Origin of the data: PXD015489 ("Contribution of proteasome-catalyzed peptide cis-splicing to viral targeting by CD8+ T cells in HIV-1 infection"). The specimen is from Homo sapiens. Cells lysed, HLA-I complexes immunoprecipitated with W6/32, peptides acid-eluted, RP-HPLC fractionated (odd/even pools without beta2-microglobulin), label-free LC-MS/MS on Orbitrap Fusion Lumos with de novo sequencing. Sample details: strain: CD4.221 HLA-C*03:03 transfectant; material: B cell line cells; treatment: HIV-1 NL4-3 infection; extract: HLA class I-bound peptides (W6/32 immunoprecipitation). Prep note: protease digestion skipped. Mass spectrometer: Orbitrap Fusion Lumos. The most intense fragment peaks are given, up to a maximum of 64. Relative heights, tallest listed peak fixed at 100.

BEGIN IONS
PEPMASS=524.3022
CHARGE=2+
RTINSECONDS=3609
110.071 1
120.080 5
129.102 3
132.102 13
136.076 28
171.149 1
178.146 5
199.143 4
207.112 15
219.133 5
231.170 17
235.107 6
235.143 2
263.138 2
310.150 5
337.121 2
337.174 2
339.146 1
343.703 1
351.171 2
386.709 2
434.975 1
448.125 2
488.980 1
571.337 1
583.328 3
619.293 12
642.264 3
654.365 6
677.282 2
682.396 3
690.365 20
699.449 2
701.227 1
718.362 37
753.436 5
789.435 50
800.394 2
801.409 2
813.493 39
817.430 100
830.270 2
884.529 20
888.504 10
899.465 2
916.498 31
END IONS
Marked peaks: {"b7": 817.430, "a7": 789.435, "y7": 813.493, "b6": 718.362, "b8": 916.498, "Imm-Y": 136.076, "a6": 690.365, "y8": 884.529, "y2": 231.170, "a2": 207.112, "y1": 132.102, "b5": 619.293, "a8": 888.504, "b2": 235.107, "b5^2": 310.150, "int VV": 199.143, "y6": 699.449, "b8-NH3": 899.465, "b6-NH3^2": 351.171, "int VV-CO": 171.149}
Peptide: YANNRVVVL - 0.99
Modified residues: none
Calculated monoisotopic mass: 1046.5873 Da
Matched intensity: 86%
Backbone bonds with an ion: 7 of 8
Protein's organism: Homo sapiens
Observed mass: 1046.590 Da
Order not shown by the fragments: N4-R5